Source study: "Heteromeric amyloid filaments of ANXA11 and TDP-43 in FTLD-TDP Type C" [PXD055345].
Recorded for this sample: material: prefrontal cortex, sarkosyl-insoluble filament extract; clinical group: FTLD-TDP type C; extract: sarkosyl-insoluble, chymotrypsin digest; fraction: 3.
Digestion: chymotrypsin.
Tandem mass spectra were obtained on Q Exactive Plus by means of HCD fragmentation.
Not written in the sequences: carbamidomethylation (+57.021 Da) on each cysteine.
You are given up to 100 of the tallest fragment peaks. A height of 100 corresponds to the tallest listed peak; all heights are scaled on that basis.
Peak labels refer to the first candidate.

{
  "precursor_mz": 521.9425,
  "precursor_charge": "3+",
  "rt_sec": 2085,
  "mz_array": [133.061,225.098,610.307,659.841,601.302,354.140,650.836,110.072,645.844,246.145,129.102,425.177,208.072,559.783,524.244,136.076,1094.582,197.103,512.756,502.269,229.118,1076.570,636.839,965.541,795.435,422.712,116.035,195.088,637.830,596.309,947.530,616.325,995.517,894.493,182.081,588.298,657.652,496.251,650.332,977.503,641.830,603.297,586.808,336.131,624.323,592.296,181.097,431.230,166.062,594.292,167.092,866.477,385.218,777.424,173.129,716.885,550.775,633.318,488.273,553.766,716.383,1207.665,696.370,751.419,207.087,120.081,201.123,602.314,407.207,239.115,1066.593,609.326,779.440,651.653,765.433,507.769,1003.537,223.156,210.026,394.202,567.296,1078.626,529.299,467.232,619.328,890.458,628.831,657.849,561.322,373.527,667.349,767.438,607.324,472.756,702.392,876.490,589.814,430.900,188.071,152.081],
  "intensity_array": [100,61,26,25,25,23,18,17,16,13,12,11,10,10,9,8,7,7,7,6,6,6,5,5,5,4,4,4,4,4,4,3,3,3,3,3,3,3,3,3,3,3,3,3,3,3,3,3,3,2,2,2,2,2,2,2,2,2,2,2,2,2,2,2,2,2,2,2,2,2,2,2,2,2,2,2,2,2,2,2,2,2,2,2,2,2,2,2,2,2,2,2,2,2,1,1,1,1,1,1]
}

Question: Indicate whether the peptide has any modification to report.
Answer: Negative.

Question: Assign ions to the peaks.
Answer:
  133.061 y1
  225.098 b2
  610.307 b11 2+
  659.841 b12 2+
  601.302 b11-H2O 2+
  354.140 b3
  650.836 b12-H2O 2+
  110.072 imm H
  246.145 y2
  425.177 b4
  559.783 b10 2+
  524.244 b5
  197.103 a2
  502.269 b9 2+
  229.118 y2-NH3
  116.035 y1-NH3
  496.251 a5
  336.131 b3-H2O
  173.129 int. TV-CO
  716.885 b13 2+ isotope
  550.775 b10-H2O 2+
  716.383 b13 2+
  207.087 b2-H2O
  201.123 int. TV
  239.115 int. TH
  1003.537 b9
  561.322 y10-H2O 2+

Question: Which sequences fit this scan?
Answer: SHEAVKTHIDTVIN (very high, 99%)

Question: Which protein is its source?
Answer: AP-2 complex subunit alpha-1 (AP2A1, O95782), residues 362 to 375.

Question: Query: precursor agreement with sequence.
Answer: With a calculated m/z of 521.9424, the error comes to +0.3 ppm.

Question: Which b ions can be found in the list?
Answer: b2, b3, b4, b5, b9, b10, b11, b12 and b13.